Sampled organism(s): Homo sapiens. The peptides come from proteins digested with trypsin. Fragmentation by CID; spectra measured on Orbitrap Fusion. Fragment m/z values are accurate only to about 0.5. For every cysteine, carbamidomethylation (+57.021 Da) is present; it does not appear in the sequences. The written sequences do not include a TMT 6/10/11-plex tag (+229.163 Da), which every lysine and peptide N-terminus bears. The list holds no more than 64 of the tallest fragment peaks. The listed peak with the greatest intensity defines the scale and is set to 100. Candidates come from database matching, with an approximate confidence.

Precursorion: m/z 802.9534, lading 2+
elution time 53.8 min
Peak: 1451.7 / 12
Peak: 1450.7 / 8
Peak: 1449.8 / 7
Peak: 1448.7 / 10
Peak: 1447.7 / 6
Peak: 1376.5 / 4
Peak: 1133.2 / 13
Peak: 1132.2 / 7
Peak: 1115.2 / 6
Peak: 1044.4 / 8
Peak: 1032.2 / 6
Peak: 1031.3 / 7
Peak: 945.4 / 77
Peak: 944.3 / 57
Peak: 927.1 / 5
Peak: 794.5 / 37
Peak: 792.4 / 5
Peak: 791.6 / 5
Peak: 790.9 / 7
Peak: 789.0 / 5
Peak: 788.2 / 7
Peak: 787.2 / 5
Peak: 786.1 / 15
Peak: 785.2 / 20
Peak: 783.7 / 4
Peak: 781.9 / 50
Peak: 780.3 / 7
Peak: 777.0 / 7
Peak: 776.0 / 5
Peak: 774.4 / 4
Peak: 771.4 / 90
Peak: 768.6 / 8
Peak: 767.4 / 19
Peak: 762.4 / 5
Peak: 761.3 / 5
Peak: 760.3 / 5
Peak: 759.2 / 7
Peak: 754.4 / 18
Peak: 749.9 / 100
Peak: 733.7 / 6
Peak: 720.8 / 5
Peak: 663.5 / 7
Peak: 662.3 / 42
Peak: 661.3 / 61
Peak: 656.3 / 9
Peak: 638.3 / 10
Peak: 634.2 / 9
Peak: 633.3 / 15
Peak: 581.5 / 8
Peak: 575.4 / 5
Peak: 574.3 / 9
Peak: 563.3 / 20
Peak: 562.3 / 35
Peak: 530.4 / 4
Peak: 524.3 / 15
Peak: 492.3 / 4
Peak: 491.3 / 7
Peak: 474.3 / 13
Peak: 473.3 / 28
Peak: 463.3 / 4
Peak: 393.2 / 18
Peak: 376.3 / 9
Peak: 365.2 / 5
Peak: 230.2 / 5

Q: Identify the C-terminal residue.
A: Lysine [K].

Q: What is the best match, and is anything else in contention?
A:
1) GGFAVPSGETPK [probable, 95%]

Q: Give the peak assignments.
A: y1 376.3, a3 463.3, y2 473.3, b3 491.3, b4 562.3, y3 574.3, a5 633.3, b5 661.3

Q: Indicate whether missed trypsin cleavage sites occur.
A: No missed cleavages.